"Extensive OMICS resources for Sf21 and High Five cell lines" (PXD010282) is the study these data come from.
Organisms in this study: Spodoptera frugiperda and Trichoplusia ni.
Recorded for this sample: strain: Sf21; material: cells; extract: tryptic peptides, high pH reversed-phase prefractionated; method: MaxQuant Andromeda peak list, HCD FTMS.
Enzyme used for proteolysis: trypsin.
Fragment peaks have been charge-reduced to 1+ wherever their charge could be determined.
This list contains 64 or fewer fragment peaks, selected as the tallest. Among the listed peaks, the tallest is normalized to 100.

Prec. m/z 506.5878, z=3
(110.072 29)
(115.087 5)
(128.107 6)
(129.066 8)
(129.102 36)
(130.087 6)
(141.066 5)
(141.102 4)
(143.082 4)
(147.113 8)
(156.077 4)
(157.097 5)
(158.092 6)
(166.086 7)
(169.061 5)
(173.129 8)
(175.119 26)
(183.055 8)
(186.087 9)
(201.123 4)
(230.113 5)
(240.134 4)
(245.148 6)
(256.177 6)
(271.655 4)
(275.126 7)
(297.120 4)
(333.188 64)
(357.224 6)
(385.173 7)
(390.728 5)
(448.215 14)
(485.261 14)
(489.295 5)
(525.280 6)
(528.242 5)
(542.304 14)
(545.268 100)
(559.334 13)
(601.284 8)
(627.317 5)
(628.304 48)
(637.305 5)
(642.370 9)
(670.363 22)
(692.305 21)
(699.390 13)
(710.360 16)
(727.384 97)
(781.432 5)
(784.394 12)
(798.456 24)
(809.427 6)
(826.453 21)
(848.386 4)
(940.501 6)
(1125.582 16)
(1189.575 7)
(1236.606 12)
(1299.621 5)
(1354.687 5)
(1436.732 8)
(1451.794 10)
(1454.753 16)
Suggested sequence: VTQGQGVM[+15.9949]PDGTRR (90%)
Mods: oxidation on M8 | Molecular formula: C60H104N22O22S | Precursor error: -0.0 ppm | Matched intensity: 10% | Bonds covered: 4 of 13 | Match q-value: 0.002 | Measured neutral mass: 1516.742 Da
Assigned peaks: y1+ 175.119, y4++ 245.148, y11+ 1189.575, b2+ 201.123, y1-NH3+ 158.092, y9-CH4SO+ 940.501, y11-CH4SO+ 1125.582, y12-H2O+ 1299.621, y13-CH4SO+ 1354.687, a2+ 173.129